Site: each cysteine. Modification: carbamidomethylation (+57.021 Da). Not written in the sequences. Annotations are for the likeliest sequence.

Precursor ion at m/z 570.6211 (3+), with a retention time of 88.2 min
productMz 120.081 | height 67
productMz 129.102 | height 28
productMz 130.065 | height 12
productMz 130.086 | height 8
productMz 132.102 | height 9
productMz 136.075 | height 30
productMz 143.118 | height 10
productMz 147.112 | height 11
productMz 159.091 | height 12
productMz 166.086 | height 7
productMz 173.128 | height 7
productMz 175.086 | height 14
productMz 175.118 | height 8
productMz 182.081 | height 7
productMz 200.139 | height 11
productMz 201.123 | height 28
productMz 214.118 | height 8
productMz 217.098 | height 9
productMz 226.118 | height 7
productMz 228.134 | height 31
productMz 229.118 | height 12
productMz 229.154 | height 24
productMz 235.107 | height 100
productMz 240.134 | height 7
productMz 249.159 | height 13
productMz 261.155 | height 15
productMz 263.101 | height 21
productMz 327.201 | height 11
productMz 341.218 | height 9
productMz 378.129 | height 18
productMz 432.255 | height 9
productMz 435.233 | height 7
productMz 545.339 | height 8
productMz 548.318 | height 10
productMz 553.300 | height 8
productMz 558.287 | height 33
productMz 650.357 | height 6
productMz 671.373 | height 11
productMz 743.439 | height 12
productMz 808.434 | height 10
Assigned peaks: 147.112 y_1 +K | 261.155 y_2 +N | 558.287 y_5 +PAE | 671.373 y_6 +L | 808.434 y_7 +H | 553.300 y_10 2+ +PSL | 263.101 b_2 +DF | 378.129 b_3 +D | 129.102 y_1-H2O | 130.086 y_1-NH3 | 235.107 a_2 | 173.128 int SL-CO | 200.139 int LN-CO | 201.123 int SL | 228.134 int LN | 229.118 int DL | 435.233 int PSLH | 548.318 int PSLHL | 120.081 immonium F
Match: DFDLNPSLHLPAENK (prob. 99%)
Modifications: none
Calculated monoisotopic mass: 1708.8420 Da
Precursor error: -0.3 ppm
Explained intensity: 66%
Bond coverage: 8 of 14
Source protein: Nardilysin (nrd1a, A0AC58HPQ1)
Protein positions: 582-596
Organism: Danio rerio

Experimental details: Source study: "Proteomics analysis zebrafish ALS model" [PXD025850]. The sample under study is from Danio rerio. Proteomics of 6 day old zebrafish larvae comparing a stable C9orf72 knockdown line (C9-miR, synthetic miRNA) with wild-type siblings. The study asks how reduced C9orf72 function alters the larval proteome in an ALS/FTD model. Recorded for this sample: material: whole larvae; time: 6 days post fertilization. Peptides were produced with trypsin as the protease. The instrument used was Q Exactive.